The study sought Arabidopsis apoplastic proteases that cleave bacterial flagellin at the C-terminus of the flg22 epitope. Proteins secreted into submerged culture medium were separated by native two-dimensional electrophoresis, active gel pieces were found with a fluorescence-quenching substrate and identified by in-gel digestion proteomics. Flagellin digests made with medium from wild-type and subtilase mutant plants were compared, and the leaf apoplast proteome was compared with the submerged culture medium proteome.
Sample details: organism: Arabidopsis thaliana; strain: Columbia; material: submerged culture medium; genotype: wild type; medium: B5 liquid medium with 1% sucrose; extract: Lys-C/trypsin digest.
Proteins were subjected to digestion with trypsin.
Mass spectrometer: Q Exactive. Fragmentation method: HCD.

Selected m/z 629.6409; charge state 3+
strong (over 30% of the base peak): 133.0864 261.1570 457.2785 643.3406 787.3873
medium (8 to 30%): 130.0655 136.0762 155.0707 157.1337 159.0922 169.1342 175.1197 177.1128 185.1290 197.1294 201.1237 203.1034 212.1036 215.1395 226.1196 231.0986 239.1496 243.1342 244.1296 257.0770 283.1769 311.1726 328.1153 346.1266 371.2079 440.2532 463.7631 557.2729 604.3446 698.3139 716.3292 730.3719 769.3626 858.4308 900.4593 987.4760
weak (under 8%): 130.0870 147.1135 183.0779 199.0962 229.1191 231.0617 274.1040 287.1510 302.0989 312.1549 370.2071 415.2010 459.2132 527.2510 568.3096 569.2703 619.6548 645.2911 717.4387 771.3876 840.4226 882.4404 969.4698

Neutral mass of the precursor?
Evaluating 3 × (m/z − 1.00728) gives 1885.901 Da.

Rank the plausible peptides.
TEDLWAALEAGSGEPVNK
Assignment confidence: 99%
Also possible: none

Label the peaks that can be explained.
ion	m/z
y4+	457.28
y8+	787.39
y2+	261.16
y6+	643.34
b7-H2O+	769.36
y9+	858.43
a2+	203.10
int. DL-CO	201.12
b3+	346.13
int. LE	243.13
y7+	730.37
imm(W)	159.09
b2+	231.10
y10+	987.48
b6-H2O+	698.31
int. PV-CO	169.13
b6+	716.33
int. PVN	311.17
int. LE-CO	215.14
int. AL-CO	157.13
y2-NH3+	244.13
y4-NH3+	440.25
int. PV	197.13
b3-H2O+	328.12
b8+	900.46
int. LWA	371.21
int. AL	185.13
b4+	459.21
b5+	645.29
y1+	147.11
y9-H2O+	840.42
b8-H2O+	882.44
y10-H2O+	969.47
y5-H2O+	568.31
int. SGE	274.10
y1-NH3+	130.09
int. DL	229.12
int. DLW	415.20

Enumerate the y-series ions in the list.
y1, y2, y4, y6, y7, y8, y9 and y10.

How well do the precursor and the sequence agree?
By calculation the m/z is 629.6425, which means an error of -2.6 ppm.

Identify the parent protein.
Aminopeptidase M1 (APM1, Q8VZH2, Arabidopsis thaliana), residues 429 to 446; it is shared, with other genes numbering 1.

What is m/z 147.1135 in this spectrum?
At m/z 147.1135: y1+, corresponding to the last residue (K), charge 1+.